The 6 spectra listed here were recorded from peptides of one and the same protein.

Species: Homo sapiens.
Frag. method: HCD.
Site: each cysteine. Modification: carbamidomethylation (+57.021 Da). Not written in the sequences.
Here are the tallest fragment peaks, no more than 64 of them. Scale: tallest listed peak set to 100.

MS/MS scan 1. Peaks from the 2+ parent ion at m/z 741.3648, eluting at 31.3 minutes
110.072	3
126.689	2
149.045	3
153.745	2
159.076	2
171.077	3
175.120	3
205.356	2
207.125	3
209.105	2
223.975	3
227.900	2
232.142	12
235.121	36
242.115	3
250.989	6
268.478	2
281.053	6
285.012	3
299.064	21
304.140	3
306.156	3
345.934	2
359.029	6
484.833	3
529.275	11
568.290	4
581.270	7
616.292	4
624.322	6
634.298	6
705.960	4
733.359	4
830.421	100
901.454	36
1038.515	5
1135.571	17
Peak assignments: 175.120 (y1 +R), 232.142 (y2 +G), 529.275 (y5 +PAE), 733.359 (y7 +GF), 830.421 (y8 +P), 901.454 (y9 +A), 1038.515 (y10 +H), 1135.571 (y11 +P), 568.290 (y11^2), 159.076 (b2 +SA), 581.270 (b6), 242.115 (b3-H2O), 634.298 (b7-H2O), 207.125 (internal PH-CO), 209.105 (internal HA), 235.121 (internal PH), 306.156 (internal PHA), 110.072 (H immonium)
Top hit: SATSPHAPGFPAEGR (very high, 99%)

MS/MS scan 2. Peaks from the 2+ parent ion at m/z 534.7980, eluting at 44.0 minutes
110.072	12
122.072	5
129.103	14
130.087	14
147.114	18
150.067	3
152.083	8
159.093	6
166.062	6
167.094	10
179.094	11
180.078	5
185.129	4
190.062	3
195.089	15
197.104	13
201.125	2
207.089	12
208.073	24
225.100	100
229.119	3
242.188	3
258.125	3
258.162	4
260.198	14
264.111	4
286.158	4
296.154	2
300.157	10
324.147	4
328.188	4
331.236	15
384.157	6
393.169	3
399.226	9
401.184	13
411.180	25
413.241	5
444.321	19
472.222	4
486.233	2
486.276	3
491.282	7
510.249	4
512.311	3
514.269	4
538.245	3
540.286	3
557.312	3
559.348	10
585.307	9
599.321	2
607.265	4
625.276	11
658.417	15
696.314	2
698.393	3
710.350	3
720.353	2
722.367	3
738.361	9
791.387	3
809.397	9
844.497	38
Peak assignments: 147.114 (y1 +K), 260.198 (y2 +L), 331.236 (y3 +A), 444.321 (y4 +I), 559.348 (y5 +D), 658.417 (y6 +V), 844.497 (y7 +W), 491.282 (y8^2 +H), 225.100 (b2 +SH), 411.180 (b3 +W), 510.249 (b4 +V), 625.276 (b5 +D), 738.361 (b6 +I), 809.397 (b7 +A), 129.103 (y1-H2O), 130.087 (y1-NH3), 242.188 (y2-H2O), 207.089 (b2-H2O), 393.169 (b3-H2O), 607.265 (b5-H2O), 720.353 (b6-H2O), 791.387 (b7-H2O), 197.104 (a2), 185.129 (internal IA), 201.125 (internal DI-CO), 229.119 (internal DI), 258.162 (internal WV-CO), 286.158 (internal WV), 296.154 (internal HW-CO), 300.157 (internal DIA), 324.147 (internal HW), 328.188 (internal VDI), 399.226 (internal VDIA), 401.184 (internal WVD), 413.241 (internal DIAL), 514.269 (internal WVDI), 538.245 (internal HWVD), 110.072 (H immonium), 159.093 (W immonium)
Top hit: SHWVDIALK (very high, 99%)

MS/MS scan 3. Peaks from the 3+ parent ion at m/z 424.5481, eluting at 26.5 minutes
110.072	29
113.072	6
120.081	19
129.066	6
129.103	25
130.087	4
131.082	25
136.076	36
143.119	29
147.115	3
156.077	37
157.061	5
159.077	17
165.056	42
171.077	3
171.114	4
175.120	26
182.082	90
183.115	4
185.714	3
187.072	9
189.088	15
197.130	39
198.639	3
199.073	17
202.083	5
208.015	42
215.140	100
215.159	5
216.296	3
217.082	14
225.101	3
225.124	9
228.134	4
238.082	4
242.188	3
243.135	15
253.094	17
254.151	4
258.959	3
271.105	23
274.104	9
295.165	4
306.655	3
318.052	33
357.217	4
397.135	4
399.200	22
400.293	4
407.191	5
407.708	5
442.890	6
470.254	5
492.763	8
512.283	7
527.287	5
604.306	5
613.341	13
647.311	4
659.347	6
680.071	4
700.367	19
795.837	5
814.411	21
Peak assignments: 156.077 (y1 +H), 271.105 (y2 +D), 399.200 (y3 +K), 512.283 (y4 +L), 700.367 (y6 +ST), 814.411 (y7 +N), 407.708 (y7^2), 492.763 (y9^2 +GL), 159.077 (b2 +AS), 253.094 (y2-H2O), 131.082 (a2), 274.104 (internal SEG), 357.217 (internal LKD), 110.072 (H immonium)
Top hit: ASEGLNSTLKDH (very high, 99%)

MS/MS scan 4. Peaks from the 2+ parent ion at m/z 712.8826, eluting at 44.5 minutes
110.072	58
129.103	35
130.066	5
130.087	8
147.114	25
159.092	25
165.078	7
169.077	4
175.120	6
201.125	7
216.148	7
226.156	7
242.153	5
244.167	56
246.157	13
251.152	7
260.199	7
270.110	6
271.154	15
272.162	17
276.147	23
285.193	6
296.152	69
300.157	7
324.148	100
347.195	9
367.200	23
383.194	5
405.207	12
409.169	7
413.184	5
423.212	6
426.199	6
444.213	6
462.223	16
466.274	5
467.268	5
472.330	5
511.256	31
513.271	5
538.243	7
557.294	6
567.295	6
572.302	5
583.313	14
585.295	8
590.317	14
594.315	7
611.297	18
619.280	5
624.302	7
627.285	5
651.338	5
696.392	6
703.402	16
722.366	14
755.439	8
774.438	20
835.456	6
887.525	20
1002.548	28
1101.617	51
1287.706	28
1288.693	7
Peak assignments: 147.114 (y1 +K), 347.195 (y3 +AE), 462.223 (y4 +D), 590.317 (y5 +K), 703.402 (y6 +L), 774.438 (y7 +A), 887.525 (y8 +I), 1002.548 (y9 +D), 1101.617 (y10 +V), 1287.706 (y11 +W), 324.148 (b2 +HW), 423.212 (b3 +V), 538.243 (b4 +D), 651.338 (b5 +I), 722.366 (b6 +A), 835.456 (b7 +L), 129.103 (y1-H2O), 130.087 (y1-NH3), 444.213 (y4-H2O), 572.302 (y5-H2O), 405.207 (b3-H2O), 296.152 (a2), 300.157 (internal DIA), 110.072 (H immonium), 159.092 (W immonium)
Top hit: HWVDIALKDAEK (very high, 99%)

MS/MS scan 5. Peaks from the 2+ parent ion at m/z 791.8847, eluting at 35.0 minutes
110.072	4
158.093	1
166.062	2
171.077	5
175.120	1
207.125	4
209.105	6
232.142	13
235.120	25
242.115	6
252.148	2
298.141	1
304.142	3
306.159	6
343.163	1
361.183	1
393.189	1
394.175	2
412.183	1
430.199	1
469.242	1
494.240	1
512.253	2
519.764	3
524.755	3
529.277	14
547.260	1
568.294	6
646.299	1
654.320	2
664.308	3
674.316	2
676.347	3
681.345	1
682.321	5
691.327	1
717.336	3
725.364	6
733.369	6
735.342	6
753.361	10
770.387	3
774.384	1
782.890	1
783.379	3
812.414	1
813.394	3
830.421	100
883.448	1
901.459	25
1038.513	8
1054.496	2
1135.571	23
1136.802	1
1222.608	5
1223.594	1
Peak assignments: 175.120 (y1 +R), 232.142 (y2 +G), 361.183 (y3 +E), 529.277 (y5 +PA), 676.347 (y6 +F), 733.369 (y7 +G), 830.421 (y8 +P), 901.459 (y9 +A), 1038.513 (y10 +H), 519.764 (y10^2), 1135.571 (y11 +P), 568.294 (y11^2), 682.321 (b7), 753.361 (b8 +A), 1054.496 (b11 +PGF), 1222.608 (b13 +PA), 158.093 (y1-NH3), 512.253 (y5-NH3), 812.414 (y8-H2O), 813.394 (y8-NH3), 883.448 (y9-H2O), 171.077 (b2-H2O), 242.115 (b3-H2O), 343.163 (b4-H2O), 430.199 (b5-H2O), 664.308 (b7-H2O), 735.342 (b8-H2O), 725.364 (a8), 782.890 (precursor-H2O^2), 783.379 (precursor-NH3^2), 207.125 (internal PH-CO), 209.105 (internal HA), 235.120 (internal PH), 298.141 (internal PAE), 306.159 (internal PHA), 393.189 (internal SPHA), 110.072 (H immonium)
Top hit: TSATSPHAPGFPAEGR (very high, 99%)

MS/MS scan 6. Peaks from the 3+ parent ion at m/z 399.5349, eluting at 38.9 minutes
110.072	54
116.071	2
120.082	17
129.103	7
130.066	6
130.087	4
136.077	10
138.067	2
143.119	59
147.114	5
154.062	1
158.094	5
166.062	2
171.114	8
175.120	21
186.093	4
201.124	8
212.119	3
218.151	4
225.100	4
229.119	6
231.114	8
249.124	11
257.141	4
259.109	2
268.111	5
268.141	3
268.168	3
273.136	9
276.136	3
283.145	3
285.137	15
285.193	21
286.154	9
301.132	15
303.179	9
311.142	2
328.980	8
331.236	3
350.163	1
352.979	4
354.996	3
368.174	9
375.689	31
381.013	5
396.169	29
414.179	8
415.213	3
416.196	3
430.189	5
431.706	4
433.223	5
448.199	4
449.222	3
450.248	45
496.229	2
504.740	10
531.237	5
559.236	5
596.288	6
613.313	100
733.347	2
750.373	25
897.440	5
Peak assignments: 175.120 (y1 +R), 303.179 (y2 +Q), 450.248 (y3 +F), 613.313 (y4 +Y), 750.373 (y5 +H), 375.689 (y5^2), 897.440 (y6 +F), 449.222 (y6^2), 171.114 (b2 +AV), 158.094 (y1-NH3), 286.154 (y2-NH3), 433.223 (y3-NH3), 596.288 (y4-NH3), 733.347 (y5-NH3), 504.740 (y7-H2O^2), 143.119 (a2), 201.124 (internal VE-CO), 229.119 (internal VE), 257.141 (internal FH-CO), 273.136 (internal HY-CO), 276.136 (internal FQ), 283.145 (internal YF-CO), 285.137 (internal FH), 301.132 (internal HY), 311.142 (internal YF), 396.169 (internal EFH-H2O), 414.179 (internal EFH), 448.199 (internal FHY), 110.072 (H immonium), 120.082 (F immonium), 136.077 (Y immonium)
Top hit: AVEFHYFQR (very high, 99%)

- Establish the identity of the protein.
  tRNA:m(4)X modification enzyme TRM13 homolog (TRMT13, Q9NUP7).

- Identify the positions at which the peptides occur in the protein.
  TSATSPHAPGFPAEGR (3-18), SATSPHAPGFPAEGR (4-18), ASEGLNSTLKDH (129-140), SHWVDIALK (197-205), HWVDIALKDAEK (198-209), AVEFHYFQR (358-366).

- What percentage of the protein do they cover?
  Of 481 residues, they cover 50 (10%).